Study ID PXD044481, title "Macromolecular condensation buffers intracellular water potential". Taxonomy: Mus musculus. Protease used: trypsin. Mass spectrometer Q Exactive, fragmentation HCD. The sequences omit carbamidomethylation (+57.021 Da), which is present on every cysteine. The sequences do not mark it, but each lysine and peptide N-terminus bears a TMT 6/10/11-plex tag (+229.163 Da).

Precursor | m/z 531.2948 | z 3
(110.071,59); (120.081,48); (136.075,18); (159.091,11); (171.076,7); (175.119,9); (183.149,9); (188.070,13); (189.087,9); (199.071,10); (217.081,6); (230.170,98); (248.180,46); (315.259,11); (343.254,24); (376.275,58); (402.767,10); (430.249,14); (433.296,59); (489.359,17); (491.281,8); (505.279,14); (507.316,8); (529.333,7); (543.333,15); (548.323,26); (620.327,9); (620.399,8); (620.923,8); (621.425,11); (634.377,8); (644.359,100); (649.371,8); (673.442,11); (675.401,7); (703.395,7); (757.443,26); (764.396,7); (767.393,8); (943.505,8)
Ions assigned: 376.275 (y1), 433.296 (y2), 548.323 (y3), 649.371 (y4), 764.396 (y5), 343.254 (b1), 529.333 (b2), 644.359 (b3), 757.443 (b4), 943.505 (b6), 315.259 (a1), 189.087 (int DT-CO), 199.071 (int DT-H2O), 217.081 (int DT), 159.091 (Imm-W), 230.170 (whole tag)
Potential peptides:
1. IWDLADTDGK (near certain)
PTMs: only the fixed ones | Formula: C66[13C]8H116N14[15N]2O22 | Theoretical neutral mass: 1590.8659 Da | Mass error: -2.1 ppm | Share of listed intensity explained: 56% | Bonds covered: 9 of 9 | Source protein: Epidermal growth factor receptor substrate 15 (Eps15, P42567) | Protein positions: 56-65 | Organism: Mus musculus | Observed mass: 1590.863 Da